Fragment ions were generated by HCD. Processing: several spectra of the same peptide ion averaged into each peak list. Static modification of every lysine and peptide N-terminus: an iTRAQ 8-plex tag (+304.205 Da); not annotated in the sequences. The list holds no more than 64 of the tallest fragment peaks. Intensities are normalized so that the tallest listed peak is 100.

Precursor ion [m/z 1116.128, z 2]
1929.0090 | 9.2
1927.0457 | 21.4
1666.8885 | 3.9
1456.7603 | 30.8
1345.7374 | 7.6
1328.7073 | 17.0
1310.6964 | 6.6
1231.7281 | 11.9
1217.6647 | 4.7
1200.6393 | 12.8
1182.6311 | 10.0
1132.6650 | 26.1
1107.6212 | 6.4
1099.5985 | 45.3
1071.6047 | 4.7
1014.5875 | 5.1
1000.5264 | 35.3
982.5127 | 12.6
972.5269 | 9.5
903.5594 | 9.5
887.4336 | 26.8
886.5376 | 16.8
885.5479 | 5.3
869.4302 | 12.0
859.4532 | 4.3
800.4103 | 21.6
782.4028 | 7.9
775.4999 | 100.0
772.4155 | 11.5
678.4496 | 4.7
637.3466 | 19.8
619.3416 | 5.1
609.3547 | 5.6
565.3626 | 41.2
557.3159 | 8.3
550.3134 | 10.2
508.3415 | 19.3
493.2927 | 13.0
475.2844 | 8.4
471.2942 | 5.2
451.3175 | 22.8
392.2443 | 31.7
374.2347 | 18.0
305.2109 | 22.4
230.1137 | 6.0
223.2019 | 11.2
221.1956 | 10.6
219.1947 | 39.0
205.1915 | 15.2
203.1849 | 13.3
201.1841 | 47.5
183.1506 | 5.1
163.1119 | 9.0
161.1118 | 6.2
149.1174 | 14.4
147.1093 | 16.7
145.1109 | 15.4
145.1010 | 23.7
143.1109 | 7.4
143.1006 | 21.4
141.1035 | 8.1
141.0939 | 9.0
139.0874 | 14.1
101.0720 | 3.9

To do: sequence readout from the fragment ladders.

The uncharged mass of the precursor at m/z 1116.128 (2+) is 2230.241 Da.

y ions, from the C-terminus, starting at water plus a proton (19.018):
y1 451.3175: +432.2997 = K(+304.21)
y2 508.3415: +57.0240 = G
y3 565.3626: +57.0211 = G
y4 678.4496: +113.0870 = L/I
y5 775.4999: +97.0503 = P
y6 903.5594: +128.0595 = Q
y8 1132.6650: +229.1056 = a gap (could be Q + T, in either order)
y9 1231.7281: +99.0631 = V
Last y ion to whole peptide (MH+): 999.52 = an unread stretch

The b series is read from the N-terminus and starts from a proton (1.007):
b1 392.2443: +391.2370 = S with the terminal +304.21
b2 493.2927: +101.0484 = T
b3 550.3134: +57.0207 = G
b4 637.3466: +87.0332 = S
b5 800.4103: +163.0637 = Y
b6 887.4336: +87.0233 = S
b7 1000.5264: +113.0928 = L/I
b8 1099.5985: +99.0721 = V
b9 1200.6393: +101.0408 = T
b10 1328.7073: +128.0680 = Q
b11 1456.7603: +128.0530 = Q
b13 1666.8885: +210.1282 = a gap (could be L/I + P, in either order)
Beyond the last b ion, up to the whole peptide (MH+, less water): 546.35 = a gap (could be K(+304.21) + N, in either order)

The assignment is STGSYSLVTQQPLGGK, and calculation gives its mass as 2230.242 Da. Note that the steps do not separate L from I.

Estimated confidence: 99%
Peak annotations: 101.07 is Imm-Q; 230.11 is internal-TQ; 305.21 is intact tag; 392.24 is b1; 451.32 is y1; 475.28 is b2-H2O; 493.29 is b2; 508.34 is y2; 550.31 is b3; 565.36 is y3; 609.35 is a4; 619.34 is b4-H2O; 637.35 is b4; 678.45 is y4; 772.42 is a5; 775.50 is y5; 782.40 is b5-H2O; 800.41 is b5; 859.45 is a6; 869.43 is b6-H2O; 886.54 is y6-NH3; 887.43 is b6; 903.56 is y6; 972.53 is a7; 982.51 is b7-H2O; 1000.53 is b7; 1014.59 is y7-NH3; 1071.60 is a8; 1099.60 is b8; 1107.62 is p-NH3++; 1132.67 is y8; 1182.63 is b9-H2O; 1200.64 is b9; 1231.73 is y9; 1310.70 is b10-H2O; 1328.71 is b10; 1456.76 is b11; 1666.89 is b13